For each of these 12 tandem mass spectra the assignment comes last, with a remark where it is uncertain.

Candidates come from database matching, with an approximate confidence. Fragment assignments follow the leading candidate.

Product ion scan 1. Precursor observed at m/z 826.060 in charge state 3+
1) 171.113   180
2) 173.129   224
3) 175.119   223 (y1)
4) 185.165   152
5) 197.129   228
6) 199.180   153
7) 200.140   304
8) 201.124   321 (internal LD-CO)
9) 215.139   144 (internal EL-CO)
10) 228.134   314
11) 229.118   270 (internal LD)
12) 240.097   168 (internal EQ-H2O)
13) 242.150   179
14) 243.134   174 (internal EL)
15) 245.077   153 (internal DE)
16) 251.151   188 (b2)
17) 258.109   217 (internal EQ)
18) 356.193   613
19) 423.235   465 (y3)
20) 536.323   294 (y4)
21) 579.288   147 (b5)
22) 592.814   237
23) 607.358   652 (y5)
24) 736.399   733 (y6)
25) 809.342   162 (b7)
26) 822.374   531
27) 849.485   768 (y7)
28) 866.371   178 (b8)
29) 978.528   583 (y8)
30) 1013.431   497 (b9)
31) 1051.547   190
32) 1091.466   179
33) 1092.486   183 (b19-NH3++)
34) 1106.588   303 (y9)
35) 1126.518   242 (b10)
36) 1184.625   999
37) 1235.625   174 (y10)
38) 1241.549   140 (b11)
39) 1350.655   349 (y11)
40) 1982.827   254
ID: LHDVNN(deam)DGFLDEQELEALFTR (confidence 80%); else LHDVN(deam)NDGFLDEQELEALFTR (confidence 15%)
The fragments leave the site open.

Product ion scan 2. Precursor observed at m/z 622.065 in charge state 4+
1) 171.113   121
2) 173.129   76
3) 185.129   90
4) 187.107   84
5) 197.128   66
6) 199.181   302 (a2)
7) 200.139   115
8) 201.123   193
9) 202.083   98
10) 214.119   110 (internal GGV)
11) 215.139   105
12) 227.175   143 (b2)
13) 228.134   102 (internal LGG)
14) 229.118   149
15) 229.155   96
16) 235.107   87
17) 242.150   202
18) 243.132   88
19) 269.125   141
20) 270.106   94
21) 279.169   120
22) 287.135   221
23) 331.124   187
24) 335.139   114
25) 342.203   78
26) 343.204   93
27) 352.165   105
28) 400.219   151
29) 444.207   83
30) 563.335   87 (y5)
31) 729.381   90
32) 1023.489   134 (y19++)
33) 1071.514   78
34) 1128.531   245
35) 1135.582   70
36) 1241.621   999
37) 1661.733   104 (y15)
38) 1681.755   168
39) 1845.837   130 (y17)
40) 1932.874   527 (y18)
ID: ILGGVISAISEAAAQYNPEPPPPR + a calcium ion in place of two protons (+37.947 Da) (site open) (confidence 30%); else something unlisted (confidence 70%)

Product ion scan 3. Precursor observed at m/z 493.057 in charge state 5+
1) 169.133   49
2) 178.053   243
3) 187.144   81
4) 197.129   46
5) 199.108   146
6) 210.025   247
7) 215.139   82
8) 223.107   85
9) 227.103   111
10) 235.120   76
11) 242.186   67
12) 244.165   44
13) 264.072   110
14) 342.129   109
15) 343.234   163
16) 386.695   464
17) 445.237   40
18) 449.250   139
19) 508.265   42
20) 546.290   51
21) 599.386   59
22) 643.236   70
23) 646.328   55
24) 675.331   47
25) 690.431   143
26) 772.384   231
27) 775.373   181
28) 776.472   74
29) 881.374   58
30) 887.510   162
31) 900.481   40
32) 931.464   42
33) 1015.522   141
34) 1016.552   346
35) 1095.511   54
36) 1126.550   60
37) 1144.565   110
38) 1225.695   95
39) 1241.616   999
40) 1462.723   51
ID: no peptide assigned

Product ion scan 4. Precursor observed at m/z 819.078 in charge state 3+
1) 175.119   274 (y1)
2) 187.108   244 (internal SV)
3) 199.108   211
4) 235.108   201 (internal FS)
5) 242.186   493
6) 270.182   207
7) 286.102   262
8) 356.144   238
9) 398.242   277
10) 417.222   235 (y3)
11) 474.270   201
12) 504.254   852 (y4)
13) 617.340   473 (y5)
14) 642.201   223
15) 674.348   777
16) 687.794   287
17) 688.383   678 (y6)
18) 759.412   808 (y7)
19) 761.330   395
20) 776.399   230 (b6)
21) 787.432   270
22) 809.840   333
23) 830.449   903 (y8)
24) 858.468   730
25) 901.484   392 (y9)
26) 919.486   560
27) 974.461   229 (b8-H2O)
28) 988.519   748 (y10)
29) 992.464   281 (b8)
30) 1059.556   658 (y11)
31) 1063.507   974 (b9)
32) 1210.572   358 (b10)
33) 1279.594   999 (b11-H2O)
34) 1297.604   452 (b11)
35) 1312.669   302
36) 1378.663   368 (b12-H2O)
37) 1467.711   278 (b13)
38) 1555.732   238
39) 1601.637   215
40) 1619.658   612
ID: K(cam)NFESLSEAFSVASAAAALSQNR (confidence 35%); else KNFE(cam)SLSEAFSVASAAAALSQNR (confidence 20%); else (cam)-KNFESLSEAFSVASAAAALSQNR (confidence 5%); else something unlisted (confidence 40%)
The fragments leave the site open.

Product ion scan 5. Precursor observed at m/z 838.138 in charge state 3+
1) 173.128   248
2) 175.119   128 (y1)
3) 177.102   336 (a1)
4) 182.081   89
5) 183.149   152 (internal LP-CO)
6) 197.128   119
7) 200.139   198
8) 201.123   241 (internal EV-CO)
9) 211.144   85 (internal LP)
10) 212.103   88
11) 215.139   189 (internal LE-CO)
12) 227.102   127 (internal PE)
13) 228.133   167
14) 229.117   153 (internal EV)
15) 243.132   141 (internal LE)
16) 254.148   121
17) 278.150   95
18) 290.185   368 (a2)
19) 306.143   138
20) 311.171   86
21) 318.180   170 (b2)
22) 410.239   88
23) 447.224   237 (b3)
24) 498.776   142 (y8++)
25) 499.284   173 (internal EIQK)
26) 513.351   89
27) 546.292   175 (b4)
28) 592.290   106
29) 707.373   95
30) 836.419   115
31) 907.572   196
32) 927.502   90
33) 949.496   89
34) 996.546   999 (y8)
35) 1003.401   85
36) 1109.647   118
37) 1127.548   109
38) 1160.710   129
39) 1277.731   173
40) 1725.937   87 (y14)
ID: (cam)-FLEVIKPFC(cam)VILPEIQKPER (confidence 40%); else something unlisted (confidence 60%)

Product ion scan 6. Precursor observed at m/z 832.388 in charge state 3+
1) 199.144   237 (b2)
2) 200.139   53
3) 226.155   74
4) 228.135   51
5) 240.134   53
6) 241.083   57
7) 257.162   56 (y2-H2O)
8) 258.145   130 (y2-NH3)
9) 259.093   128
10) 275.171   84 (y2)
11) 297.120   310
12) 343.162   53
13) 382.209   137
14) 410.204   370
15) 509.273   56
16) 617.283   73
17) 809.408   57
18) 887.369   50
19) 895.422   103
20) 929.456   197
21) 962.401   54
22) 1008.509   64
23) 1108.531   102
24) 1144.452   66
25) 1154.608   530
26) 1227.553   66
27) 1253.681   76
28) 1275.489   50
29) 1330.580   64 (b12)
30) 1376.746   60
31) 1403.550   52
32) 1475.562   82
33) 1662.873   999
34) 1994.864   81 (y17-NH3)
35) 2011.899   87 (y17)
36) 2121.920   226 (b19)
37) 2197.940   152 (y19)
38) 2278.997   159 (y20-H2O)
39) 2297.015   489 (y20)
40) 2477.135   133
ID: VVVGEHNLSQNDGTEQYVNVQK plus a calcium ion in place of two protons (+37.947 Da), site not determined (confidence 40%); else something unlisted (confidence 60%)

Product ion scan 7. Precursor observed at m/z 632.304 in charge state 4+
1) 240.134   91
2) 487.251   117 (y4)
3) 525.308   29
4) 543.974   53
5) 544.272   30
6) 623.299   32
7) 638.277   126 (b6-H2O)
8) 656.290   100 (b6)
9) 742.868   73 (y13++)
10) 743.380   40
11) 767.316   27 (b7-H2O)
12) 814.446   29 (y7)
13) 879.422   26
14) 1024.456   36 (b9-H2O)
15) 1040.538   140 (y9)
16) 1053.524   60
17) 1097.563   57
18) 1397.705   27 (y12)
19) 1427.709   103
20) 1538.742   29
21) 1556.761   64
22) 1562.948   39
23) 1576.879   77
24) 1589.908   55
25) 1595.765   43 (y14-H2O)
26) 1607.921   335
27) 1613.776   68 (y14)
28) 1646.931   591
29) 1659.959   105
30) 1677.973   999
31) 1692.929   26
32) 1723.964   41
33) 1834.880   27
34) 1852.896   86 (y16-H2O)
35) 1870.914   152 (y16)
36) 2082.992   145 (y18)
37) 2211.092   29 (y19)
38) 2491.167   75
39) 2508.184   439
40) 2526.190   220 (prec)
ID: EGEKPDEKESGDK(cam)PEAQKPNEK (confidence 20%); else EGEKPDEKESGD(cam)KPEAQKPNEK (confidence 10%); else something unlisted (confidence 70%)
The fragments leave the site open.

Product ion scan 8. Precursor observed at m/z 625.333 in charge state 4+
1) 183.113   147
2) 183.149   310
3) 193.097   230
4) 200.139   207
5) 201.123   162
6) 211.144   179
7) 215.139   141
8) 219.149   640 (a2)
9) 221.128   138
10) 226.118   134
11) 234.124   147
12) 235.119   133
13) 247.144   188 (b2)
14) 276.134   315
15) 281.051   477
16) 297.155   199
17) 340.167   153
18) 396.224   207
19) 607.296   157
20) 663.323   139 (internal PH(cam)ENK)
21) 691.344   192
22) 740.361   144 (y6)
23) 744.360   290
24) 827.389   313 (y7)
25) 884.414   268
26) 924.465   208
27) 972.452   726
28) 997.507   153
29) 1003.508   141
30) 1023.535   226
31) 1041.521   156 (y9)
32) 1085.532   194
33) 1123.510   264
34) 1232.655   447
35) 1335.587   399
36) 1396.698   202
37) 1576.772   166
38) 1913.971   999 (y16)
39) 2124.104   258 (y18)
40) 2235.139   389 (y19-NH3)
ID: VFQPLPH(cam)ENKPLTLSSYQTNK (confidence 20%); else VFQPLPHENK(cam)PLTLSSYQTNK (confidence 10%); else VFQPLPHE(cam)NKPLTLSSYQTNK (confidence 5%); else something unlisted (confidence 65%)
The fragments leave the site open.

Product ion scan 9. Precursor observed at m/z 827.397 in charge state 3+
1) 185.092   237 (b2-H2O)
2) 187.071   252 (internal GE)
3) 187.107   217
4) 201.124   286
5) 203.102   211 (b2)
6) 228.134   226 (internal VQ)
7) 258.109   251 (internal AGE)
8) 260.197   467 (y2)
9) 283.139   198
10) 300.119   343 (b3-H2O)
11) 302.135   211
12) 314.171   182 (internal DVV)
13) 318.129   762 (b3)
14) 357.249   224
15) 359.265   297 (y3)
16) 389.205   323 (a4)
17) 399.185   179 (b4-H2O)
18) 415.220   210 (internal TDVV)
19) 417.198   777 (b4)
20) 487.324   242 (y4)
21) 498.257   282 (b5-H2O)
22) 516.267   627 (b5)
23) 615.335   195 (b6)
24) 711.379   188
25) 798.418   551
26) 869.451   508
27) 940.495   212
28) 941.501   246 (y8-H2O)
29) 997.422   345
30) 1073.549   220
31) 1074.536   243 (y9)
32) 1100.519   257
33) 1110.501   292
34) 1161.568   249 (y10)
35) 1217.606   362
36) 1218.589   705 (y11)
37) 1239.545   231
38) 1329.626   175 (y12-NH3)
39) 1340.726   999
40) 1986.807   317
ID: TTDVVVAGEFDQGSDEEN(deam)VQVLK (confidence 85%); else something unlisted (confidence 15%)
Formula: C105H166N26O43
Residues whose order the peaks leave open: A7-Q12, D15-V19, L22-K23

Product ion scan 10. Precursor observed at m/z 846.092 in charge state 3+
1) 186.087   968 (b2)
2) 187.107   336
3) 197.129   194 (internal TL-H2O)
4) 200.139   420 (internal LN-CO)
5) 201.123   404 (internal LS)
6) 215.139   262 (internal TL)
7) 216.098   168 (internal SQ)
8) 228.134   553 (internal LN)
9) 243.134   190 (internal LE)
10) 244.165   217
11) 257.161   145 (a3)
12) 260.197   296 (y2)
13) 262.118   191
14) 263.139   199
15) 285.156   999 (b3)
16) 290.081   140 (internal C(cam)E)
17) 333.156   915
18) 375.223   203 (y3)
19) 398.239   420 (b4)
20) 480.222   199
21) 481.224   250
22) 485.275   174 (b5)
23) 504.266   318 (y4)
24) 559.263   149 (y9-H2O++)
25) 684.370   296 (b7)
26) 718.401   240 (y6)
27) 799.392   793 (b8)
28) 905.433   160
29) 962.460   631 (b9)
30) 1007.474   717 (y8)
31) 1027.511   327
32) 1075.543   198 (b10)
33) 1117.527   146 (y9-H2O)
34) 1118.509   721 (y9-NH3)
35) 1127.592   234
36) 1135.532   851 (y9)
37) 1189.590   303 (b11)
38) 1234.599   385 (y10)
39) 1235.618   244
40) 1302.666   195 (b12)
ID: (cam)-AGVLSQADYLNLVQC(cam)ETLEDLK (confidence 75%); else something unlisted (confidence 25%)

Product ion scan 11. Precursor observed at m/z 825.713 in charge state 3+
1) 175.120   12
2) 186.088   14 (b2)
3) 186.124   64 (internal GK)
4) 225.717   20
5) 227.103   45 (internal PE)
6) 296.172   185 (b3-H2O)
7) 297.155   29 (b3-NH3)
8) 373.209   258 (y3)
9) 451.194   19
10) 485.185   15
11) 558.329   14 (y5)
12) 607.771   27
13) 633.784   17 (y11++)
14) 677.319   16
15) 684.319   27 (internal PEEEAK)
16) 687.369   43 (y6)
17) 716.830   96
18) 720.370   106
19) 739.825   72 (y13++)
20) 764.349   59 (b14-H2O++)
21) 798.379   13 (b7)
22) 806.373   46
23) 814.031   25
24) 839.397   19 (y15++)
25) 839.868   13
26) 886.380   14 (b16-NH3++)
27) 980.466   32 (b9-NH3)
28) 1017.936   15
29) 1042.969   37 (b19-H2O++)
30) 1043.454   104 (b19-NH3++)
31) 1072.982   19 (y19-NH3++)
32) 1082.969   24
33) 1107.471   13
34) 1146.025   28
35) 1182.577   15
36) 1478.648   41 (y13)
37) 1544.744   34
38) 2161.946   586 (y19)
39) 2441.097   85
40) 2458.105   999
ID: QGKPEEEAKPDEQGQDEGKPEK with a sodium ion in place of a proton (+21.982 Da) (unlocalised) (confidence 40%); else something unlisted (confidence 60%)

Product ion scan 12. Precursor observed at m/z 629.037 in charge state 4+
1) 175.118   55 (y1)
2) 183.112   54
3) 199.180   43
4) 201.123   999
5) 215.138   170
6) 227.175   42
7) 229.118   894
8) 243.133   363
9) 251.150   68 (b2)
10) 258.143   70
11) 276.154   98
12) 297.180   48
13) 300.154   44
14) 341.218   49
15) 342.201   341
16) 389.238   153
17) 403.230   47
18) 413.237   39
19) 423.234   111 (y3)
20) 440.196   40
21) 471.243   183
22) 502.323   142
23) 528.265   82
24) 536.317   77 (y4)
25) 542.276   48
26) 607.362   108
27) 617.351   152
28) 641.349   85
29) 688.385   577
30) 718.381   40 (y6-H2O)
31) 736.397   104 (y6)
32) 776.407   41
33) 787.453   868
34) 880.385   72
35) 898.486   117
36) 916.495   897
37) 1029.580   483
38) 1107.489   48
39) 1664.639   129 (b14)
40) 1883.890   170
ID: LHDVNNDGFLDEQELEALFTR and a calcium ion in place of two protons (+37.947 Da), position not fixed by the fragments (confidence 40%); else something unlisted (confidence 60%)

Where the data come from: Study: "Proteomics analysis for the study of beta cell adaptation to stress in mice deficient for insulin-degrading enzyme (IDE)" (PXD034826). The specimen is from Mus musculus. Islets (~100 per mouse) lysed in RIPA, ethanol-precipitated, reduced/alkylated (TCEP/CAA), trypsin digested; nanoLC on 50 cm C18 column, 180 min gradient, Q Exactive Plus, top-10 data-dependent HCD, triplicate injections. Enzyme used for proteolysis: trypsin. The peak lists were processed by MaxQuant, which moves fragments of known charge to their 1+ m/z.